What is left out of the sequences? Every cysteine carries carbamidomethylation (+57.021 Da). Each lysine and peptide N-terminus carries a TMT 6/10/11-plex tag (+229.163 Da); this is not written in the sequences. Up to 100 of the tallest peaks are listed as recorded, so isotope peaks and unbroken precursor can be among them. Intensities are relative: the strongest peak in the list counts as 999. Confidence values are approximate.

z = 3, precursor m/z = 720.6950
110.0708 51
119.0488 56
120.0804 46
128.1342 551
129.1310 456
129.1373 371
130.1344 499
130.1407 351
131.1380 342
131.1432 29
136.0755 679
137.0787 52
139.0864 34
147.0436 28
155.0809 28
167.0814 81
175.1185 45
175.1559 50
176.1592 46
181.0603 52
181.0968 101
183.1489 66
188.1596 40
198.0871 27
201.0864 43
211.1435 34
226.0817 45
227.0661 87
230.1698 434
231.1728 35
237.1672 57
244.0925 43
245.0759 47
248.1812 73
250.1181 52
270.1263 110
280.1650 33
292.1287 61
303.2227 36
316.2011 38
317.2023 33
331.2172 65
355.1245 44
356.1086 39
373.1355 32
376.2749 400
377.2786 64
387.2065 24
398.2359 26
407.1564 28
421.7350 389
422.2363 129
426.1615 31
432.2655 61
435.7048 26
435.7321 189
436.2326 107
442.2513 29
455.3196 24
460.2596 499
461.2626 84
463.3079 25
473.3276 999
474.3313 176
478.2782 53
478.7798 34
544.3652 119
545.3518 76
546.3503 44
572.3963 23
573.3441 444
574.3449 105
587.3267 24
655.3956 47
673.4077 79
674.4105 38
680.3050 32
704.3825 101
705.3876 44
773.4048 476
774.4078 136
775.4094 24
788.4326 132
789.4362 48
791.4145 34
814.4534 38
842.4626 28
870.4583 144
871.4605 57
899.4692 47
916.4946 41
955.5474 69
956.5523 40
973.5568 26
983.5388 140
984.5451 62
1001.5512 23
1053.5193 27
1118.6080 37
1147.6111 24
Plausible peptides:
1. TEIMS[Phospho]PLYQDEAPK [firm, 99%]
Modified residues: phosphorylation on S5 | Calculated monoisotopic mass: 2159.0627 Da | Share of listed intensity explained: 78% | Bond coverage: 10 of 13 | From protein: pre-rRNA 2'-O-ribose RNA methyltransferase FTSJ3 (FTSJ3, Q8IY81) | Taxon: Homo sapiens | Residues the ladder does not order: S5-Y8
Peak identities: y2+ 473.3276; imm(Y) 136.0755; tag reporter 128.1342; b2+ 460.2596; tag reporter 130.1344; b5-H3PO4+ 773.4048; tag reporter 129.1310; b3+ 573.3441; whole tag 230.1698; y1+ 376.2749; tag reporter 129.1373; tag reporter 130.1407; tag reporter 131.1380; y2+ 13C 474.3313; b6-H3PO4+ 870.4583; b7-H3PO4+ 983.5388; b5-H3PO4+ 13C 774.4078; y5+ 788.4326; y3+ 544.3652; b3+ 13C 574.3449; b4+ 704.3825; int(DE-H2O) 227.0661; b2+ 13C 461.2626; y4+ 673.4077; a3+ 545.3518; int(PL-CO) 183.1489; b1+ 331.2172; y1+ 13C 377.2786; b7-H3PO4+ 13C 984.5451; int(YQ) 292.1287; a2+ 432.2655; y2++ 237.1672; b6-H3PO4+ 13C 871.4605; imm(Y) 13C 137.0787; y5+ 13C 789.4362; int(DE) 245.0759; y4-H2O+ 655.3956; y6-NH3+ 899.4692; int(QDE-H2O) 355.1245; b4+ 13C 705.3876; a3+ 13C 546.3503; int(QD) 244.0925; int(EA) 201.0864; y6+ 916.4946; y4+ 13C 674.4105; a1+ 303.2227; whole tag 13C 231.1728; int(PL) 211.1435; int(QDE) 373.1355; tag reporter 131.1432; b2-H2O+ 442.2513; int(YQD) 407.1564; y2-H2O+ 455.3196; b5-H3PO4+ 13C2 775.4094

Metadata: Organism(s): Homo sapiens. Sample details: strain: KKU-213; material: biliary tract cancer cells; extract: IMAC phosphopeptide enrichment. The peptides come from proteins digested with trypsin. Mass spectrometer: Q Exactive.